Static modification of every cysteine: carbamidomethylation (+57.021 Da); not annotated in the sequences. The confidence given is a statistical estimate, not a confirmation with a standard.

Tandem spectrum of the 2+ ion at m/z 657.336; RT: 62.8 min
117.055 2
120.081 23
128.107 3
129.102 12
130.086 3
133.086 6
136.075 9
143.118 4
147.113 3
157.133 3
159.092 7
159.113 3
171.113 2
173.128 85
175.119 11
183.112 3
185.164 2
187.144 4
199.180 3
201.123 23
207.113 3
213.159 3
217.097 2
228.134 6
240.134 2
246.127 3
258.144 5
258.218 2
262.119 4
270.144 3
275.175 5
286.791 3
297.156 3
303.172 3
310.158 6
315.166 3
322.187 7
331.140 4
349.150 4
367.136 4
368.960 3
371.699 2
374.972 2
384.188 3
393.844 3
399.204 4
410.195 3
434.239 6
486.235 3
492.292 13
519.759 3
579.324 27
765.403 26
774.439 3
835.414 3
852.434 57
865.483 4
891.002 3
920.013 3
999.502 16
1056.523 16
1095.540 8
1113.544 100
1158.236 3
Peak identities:
175.119: y1 +R
322.187: y2 +F
492.292: y4 +GI
579.324: y5 +S
765.403: y6 +W
852.434: y7 +S
999.502: y8 +F
1056.523: y9 +G
1113.544: y10 +G
201.123: b2 +SL
258.144: b3 +G
315.166: b4 +G
835.414: y7-17
519.759: y9-18^2
1095.540: y10-18
183.112: b2-18
240.134: b3-18
297.156: b4-18
173.128: a2
143.118: LG-28 internal
171.113: LG internal
228.134: LGG internal
262.119: GGF internal
331.140: WSG internal
349.150: GGFS internal
120.081: immonium F
159.092: immonium W
Proposed peptides: {"SLGGFSWSGIFR": "99%"}
Mods: none; Monoisotopic mass: 1312.6564 Da; Backbone bonds with an ion: 9 of 11; Protein: Emei (emei, Q9VTF5); Protein positions: 400-411; Measured neutral mass: 1312.657 Da

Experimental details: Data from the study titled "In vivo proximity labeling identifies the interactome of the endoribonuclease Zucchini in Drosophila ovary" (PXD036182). The origin of the sample is Drosophila melanogaster. Conditions of this sample: material: ovary; extract: streptavidin-enriched biotinylated peptides. The digestion used trypsin. Instrument = Orbitrap Eclipse; fragmentation = HCD.